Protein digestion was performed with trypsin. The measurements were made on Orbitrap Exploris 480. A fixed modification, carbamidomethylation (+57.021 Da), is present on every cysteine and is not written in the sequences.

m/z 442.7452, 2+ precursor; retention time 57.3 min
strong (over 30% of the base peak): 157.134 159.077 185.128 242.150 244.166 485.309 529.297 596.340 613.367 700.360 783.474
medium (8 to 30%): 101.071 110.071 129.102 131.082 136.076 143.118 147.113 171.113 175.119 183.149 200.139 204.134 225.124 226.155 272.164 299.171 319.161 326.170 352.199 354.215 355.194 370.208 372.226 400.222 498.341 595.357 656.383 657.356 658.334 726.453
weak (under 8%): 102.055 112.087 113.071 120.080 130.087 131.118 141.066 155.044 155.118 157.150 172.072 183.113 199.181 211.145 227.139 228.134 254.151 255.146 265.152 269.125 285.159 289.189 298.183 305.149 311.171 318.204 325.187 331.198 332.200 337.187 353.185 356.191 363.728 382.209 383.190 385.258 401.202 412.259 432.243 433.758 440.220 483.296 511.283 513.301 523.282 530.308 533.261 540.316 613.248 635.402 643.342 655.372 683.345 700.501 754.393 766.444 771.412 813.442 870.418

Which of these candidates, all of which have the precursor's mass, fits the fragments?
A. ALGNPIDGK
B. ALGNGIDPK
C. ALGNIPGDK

A.

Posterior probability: 99%
Annotation:
  157.13 a_2
  529.30 y_5
  700.36 y_7
  242.15 b_3
  185.13 b_2
  319.16 y_3
  129.10 y_1-H2O
  204.13 y_2
  147.11 y_1
  326.17 PID internal
  269.13 GNP internal
  643.34 y_6
  382.21 LGNP internal
  511.28 y_5-H2O
  265.15 y_5++
  325.19 NPI internal
  356.19 b_4
  130.09 y_1-NH3
  383.19 PIDG internal
  813.44 y_8
  432.24 y_4